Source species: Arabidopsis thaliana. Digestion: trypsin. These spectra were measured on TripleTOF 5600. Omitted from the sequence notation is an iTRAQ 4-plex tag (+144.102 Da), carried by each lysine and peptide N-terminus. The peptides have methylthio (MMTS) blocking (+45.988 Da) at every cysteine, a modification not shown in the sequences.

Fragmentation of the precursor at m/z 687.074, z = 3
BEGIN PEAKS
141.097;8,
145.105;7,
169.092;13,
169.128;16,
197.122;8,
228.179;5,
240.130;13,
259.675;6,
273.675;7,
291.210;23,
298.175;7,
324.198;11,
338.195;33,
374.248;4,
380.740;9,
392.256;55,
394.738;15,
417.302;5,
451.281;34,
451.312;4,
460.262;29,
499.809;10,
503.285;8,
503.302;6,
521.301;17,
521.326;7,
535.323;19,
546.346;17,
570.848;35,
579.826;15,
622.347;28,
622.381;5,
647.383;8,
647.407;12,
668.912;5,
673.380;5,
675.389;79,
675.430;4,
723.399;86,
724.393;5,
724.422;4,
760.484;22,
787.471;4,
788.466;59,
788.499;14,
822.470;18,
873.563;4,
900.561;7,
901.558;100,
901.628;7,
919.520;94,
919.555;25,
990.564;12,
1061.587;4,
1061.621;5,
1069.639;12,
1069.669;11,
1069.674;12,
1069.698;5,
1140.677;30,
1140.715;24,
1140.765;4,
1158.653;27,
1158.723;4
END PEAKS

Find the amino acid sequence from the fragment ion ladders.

Precursor m/z 687.074, charge 3+, neutral mass 2058.200 Da.

Starting from water plus a proton (19.018), the y series reads from the C-terminus:
y1 291.210: +272.192 = K(+144.10)
y2 392.256: +101.046 = T
y3 521.301: +129.045 = E
y4 622.347: +101.046 = T
y5 723.399: +101.052 = T
y6 822.470: +99.071 = V
y7 919.520: +97.050 = P
y8 990.564: +71.044 = A
y9 1061.587: +71.023 = A
y10 1158.653: +97.066 = P
Going from the last y ion to the whole peptide (MH+): 900.55 = an open gap

b ladder (N-terminus first), start = proton (1.007):
b1 417.302: +416.295 = K(+144.10) with the terminal +144.10
b2 546.346: +129.044 = E
b3 675.389: +129.043 = E
b4 788.466: +113.077 = L/I
b5 901.558: +113.092 = L/I
b7 1069.639: +168.081 = maybe A + P; order not shown
b8 1140.677: +71.038 = A

Peptide match KEEILPAAPVTTETK; calc. mass 2058.194 Da. The masses do not tell L from I, so that choice is not read from the ladders.

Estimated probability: 99%
Peak annotations: 291.210 (y1+ +K), 392.256 (y2+ +T), 521.301 (y3+ +E), 622.347 (y4+ +T), 723.399 (y5+ +T), 822.470 (y6+ +V), 919.520 (y7+ +P), 460.262 (y7++), 990.564 (y8+ +A), 1061.587 (y9+ +A), 1158.653 (y10+ +P), 579.826 (y10++), 417.302 (b1+ +K), 546.346 (b2+ +E), 273.675 (b2++), 675.389 (b3+ +E), 338.195 (b3++), 788.466 (b4+ +I), 394.738 (b4++), 901.558 (b5+ +L), 451.281 (b5++), 499.809 (b6++ +P), 1069.639 (b7+ +A), 535.323 (b7++), 1140.677 (b8+ +A), 570.848 (b8++), 668.912 (b10++ +PV), 374.248 (y2-H2O+), 503.302 (y3-H2O+), 647.407 (a3+), 873.563 (a5+), 298.175 (internal PVT)